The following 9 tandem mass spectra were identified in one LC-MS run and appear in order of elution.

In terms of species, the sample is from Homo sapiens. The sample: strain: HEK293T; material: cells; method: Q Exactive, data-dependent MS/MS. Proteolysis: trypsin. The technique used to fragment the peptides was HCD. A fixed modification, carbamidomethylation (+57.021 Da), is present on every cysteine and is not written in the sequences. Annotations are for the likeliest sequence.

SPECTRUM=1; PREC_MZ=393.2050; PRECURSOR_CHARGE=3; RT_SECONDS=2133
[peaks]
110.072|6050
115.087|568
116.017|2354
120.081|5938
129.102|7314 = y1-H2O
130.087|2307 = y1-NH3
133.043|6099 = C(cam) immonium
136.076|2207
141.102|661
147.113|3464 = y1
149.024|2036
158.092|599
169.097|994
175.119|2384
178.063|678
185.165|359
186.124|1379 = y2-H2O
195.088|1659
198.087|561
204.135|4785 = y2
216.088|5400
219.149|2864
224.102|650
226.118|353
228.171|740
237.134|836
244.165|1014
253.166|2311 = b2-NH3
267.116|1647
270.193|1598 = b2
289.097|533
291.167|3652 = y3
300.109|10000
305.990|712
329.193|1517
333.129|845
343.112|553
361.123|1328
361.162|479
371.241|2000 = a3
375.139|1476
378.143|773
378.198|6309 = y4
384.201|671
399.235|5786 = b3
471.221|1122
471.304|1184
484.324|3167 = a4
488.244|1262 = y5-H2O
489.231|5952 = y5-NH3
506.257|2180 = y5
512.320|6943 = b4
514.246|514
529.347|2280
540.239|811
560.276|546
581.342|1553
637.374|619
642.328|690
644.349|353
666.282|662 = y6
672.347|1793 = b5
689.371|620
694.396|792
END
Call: LRELCQSSGK (0.99)
Chemical formula: C47H84N16O17S
Observed mass: 1176.593 Da

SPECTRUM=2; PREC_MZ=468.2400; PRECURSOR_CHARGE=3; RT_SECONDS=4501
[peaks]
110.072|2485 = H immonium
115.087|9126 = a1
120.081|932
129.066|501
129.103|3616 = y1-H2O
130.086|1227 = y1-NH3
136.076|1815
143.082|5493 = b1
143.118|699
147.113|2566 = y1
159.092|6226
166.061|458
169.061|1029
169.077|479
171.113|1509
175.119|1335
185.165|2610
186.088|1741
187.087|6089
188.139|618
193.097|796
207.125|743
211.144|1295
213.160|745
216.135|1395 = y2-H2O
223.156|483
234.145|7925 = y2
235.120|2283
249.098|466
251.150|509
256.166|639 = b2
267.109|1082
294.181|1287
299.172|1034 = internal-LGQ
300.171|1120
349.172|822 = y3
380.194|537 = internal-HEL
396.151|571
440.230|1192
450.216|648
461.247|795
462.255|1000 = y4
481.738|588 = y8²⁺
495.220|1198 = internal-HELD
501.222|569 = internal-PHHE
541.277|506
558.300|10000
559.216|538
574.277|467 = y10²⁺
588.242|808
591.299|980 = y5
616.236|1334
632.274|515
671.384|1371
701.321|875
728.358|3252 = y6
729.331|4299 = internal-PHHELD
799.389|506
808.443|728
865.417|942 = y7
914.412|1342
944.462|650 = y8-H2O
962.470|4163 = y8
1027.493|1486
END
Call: (carb)-VLGQPHHELDSK (0.99)
Chemical formula: C60H95N19O20
Observed mass: 1401.698 Da
Likely co-fragmented peptide: LGYEEHIPGQTR/3 at m/z 467.24, with b2 171.113; y1 175.119; y4 461.247; y5 558.300; y6 671.384; y7 808.443

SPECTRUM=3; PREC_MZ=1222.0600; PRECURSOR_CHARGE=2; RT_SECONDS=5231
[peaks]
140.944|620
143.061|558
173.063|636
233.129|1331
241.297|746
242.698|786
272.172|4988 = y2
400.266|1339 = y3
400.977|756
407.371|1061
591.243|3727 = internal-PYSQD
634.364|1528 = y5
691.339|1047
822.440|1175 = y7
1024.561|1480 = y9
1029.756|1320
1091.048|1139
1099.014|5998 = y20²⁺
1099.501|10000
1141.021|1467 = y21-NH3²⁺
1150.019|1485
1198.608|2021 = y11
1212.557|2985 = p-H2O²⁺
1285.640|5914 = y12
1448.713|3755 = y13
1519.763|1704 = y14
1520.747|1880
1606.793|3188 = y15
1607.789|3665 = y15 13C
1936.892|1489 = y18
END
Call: GSTPYSQDSAYSSSTTSTSFKPR with an M+1 precursor (0.90)
Chemical formula: C103H156N28O41
Observed mass: 2442.105 Da (M+1 peak)

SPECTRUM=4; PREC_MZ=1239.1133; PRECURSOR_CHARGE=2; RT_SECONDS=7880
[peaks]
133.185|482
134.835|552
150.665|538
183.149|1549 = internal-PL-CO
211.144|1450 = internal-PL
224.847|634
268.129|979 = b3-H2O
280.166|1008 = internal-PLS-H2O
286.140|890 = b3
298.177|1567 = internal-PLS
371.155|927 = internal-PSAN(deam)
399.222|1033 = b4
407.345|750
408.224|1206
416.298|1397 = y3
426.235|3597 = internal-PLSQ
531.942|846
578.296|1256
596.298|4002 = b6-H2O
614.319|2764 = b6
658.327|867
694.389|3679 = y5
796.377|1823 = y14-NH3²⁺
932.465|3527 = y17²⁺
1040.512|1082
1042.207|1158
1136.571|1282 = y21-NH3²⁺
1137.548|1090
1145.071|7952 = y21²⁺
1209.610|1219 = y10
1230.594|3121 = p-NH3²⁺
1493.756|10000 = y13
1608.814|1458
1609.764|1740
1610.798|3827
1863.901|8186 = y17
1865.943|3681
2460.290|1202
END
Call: STPLSQPSAN(deam)GVQTEGLDYDRLK (0.90)
Chemical formula: C105H169N29O40
Observed mass: 2476.212 Da

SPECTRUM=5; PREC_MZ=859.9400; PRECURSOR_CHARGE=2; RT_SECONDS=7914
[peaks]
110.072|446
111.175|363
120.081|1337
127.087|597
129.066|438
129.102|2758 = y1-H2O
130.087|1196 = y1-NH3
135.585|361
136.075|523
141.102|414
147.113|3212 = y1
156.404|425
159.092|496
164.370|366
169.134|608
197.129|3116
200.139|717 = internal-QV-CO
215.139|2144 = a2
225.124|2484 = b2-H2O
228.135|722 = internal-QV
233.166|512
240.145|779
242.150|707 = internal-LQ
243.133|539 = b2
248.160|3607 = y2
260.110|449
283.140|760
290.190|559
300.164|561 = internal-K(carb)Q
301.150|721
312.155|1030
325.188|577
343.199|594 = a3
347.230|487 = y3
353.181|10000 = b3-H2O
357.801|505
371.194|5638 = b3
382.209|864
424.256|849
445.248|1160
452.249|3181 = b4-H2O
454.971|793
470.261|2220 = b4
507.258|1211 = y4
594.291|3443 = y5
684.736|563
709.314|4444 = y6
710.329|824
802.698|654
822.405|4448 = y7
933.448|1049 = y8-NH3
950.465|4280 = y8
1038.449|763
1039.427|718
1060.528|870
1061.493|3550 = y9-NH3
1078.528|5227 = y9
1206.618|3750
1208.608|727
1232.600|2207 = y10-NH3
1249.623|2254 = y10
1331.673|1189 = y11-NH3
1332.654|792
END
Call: ELQVK(carb)QQLDSCVTK (0.99)
Chemical formula: C71H123N21O26S
Observed mass: 1717.865 Da

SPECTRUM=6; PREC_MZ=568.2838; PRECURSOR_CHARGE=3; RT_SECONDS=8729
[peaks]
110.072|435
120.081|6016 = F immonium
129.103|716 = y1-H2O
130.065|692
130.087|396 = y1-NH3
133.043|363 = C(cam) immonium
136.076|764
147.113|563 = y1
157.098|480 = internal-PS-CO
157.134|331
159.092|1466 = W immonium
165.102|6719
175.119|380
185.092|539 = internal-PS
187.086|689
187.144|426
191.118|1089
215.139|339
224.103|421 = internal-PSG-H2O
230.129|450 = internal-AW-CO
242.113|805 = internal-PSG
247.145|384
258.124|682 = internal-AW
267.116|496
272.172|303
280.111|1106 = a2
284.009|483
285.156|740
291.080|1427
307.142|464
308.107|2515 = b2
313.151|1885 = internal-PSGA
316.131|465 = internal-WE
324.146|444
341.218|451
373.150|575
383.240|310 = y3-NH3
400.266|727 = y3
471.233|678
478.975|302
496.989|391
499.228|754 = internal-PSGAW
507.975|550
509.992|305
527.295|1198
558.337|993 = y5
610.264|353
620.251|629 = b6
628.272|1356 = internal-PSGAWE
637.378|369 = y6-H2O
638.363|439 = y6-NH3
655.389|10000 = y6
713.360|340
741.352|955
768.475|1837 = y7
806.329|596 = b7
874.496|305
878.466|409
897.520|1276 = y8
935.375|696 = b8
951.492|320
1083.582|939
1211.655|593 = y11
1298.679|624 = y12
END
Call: FCPSGAWELPGTPRK (0.99)
Chemical formula: C77H115N21O21S
Observed mass: 1701.830 Da

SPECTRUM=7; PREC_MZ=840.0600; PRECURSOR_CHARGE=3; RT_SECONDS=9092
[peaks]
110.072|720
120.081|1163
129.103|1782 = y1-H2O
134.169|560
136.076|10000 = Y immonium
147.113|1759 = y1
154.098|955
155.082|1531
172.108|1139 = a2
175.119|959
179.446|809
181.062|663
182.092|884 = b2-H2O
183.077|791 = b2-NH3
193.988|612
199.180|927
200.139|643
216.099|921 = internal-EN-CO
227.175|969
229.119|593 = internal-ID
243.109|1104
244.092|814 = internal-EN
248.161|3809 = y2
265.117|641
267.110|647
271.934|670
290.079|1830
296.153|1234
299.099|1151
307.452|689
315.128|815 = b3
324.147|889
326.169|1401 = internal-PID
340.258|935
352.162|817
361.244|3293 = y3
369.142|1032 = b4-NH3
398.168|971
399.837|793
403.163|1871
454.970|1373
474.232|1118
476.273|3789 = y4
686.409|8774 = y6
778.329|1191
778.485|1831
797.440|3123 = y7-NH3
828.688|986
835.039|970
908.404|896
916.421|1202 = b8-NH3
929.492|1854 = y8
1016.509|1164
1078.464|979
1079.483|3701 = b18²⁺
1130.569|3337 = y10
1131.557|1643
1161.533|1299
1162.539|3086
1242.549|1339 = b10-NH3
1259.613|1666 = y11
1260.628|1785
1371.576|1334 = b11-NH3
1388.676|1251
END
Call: QADAIDRYYYENSDQPIDLTK (0.99)
Chemical formula: C110H164N28O40
Observed mass: 2517.158 Da

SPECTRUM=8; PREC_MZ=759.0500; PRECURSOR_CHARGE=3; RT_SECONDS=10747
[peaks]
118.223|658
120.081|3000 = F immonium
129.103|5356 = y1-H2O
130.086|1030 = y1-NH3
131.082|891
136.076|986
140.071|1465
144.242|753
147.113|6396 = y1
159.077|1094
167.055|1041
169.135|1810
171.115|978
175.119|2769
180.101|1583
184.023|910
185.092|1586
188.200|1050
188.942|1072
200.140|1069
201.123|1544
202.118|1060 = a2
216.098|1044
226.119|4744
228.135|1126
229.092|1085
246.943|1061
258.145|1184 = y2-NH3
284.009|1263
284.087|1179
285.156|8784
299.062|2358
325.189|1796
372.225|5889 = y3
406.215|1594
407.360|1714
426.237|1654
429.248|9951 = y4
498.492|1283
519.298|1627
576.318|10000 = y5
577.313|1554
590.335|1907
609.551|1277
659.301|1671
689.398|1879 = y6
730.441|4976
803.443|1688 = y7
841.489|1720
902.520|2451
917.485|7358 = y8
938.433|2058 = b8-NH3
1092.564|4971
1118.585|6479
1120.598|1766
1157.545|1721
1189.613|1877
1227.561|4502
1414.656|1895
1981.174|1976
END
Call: QTQQRPTDMSALNNLFGPQK with an M+1 precursor (0.90)
Chemical formula: C96H156N30O32S
Observed mass: 2274.128 Da (M+1 peak)

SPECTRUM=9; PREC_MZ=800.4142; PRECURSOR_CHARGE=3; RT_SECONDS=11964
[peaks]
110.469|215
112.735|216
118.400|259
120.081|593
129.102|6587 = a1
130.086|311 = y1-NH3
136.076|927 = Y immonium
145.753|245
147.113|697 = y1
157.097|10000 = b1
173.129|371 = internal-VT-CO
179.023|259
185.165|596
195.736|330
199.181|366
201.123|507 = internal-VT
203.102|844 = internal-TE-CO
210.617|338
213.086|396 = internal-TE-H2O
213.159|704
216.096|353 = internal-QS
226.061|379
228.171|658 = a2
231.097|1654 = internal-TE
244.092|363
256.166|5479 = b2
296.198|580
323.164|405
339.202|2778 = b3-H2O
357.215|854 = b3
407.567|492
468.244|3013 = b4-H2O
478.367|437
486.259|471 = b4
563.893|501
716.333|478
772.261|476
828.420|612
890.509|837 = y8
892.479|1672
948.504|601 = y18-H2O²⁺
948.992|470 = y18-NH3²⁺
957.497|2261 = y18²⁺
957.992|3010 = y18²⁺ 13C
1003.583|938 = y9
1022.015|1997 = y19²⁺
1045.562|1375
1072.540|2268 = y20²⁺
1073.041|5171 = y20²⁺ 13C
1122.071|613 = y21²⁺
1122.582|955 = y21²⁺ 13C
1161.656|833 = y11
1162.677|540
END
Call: (carb)-LVTEMGTYATQSALSSSRPTKK (0.90)
Chemical formula: C101H171N29O36S
Observed mass: 2398.221 Da